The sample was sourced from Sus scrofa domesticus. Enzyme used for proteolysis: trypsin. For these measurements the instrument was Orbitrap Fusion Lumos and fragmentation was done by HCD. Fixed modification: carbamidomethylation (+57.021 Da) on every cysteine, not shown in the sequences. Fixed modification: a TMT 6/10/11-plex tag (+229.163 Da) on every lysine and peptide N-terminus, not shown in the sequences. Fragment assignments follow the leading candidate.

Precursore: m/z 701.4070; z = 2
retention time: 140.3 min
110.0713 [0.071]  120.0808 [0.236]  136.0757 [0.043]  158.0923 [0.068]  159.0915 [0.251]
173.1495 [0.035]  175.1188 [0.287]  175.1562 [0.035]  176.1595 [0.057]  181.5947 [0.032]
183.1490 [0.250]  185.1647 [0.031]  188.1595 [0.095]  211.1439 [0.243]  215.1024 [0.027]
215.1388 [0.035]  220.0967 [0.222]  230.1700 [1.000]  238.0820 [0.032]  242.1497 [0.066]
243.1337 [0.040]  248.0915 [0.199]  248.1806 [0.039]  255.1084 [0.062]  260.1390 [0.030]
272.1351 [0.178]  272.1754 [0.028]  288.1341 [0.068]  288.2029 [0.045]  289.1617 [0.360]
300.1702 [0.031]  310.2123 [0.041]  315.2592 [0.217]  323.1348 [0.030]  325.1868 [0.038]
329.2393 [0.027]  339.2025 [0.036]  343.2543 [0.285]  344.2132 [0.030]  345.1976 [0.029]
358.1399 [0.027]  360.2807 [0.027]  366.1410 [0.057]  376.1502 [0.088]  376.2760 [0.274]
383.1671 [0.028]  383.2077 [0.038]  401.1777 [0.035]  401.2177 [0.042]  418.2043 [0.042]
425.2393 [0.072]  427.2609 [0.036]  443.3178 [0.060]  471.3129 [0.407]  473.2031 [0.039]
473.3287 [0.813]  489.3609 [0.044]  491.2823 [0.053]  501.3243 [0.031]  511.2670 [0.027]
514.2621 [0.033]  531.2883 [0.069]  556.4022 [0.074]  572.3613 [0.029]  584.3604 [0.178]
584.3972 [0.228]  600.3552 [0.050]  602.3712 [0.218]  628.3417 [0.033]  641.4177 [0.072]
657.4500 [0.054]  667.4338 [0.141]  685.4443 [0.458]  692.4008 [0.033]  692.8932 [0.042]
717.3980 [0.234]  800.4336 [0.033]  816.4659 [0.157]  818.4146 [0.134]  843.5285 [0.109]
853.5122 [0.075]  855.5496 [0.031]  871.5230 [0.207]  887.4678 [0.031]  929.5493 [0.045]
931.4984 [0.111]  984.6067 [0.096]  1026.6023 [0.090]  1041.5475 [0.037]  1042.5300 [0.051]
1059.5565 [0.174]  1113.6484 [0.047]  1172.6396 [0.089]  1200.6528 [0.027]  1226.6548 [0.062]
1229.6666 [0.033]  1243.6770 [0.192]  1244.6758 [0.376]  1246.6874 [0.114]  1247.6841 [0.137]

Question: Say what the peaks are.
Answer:
m/z 230.17: tag ion
m/z 685.44: b4+
m/z 471.31: b2+
m/z 289.16: y2+
m/z 175.12: y1+
m/z 343.25: b1+
m/z 159.09: imm. W
m/z 584.40: b3+
m/z 315.26: a1+
m/z 871.52: b5+
m/z 272.14: y2-NH3+
m/z 1059.56: y8+
m/z 667.43: b4-H2O+
m/z 818.41: y6+
m/z 931.50: y7+
m/z 843.53: a5+
m/z 984.61: b6+
m/z 853.51: b5-H2O+
m/z 556.40: a3+
m/z 531.29: y4+
m/z 158.09: y1-NH3+
m/z 443.32: a2+
m/z 657.45: a4+
m/z 1042.53: y8-NH3+
m/z 1113.65: b7+
m/z 418.20: y3+
m/z 401.22: int. LTW
m/z 692.89: prec-NH3++
m/z 383.21: int. LTW-H2O
m/z 1041.55: y8-H2O+
m/z 401.18: y3-NH3+
m/z 692.40: prec-H2O++
m/z 514.26: y4-NH3+

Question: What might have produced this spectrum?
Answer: LQLTWLENR [0.99]

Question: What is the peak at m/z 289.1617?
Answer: m/z 289.1617 is identified as y2+, representing the last 2 residues (NR), charge 1+.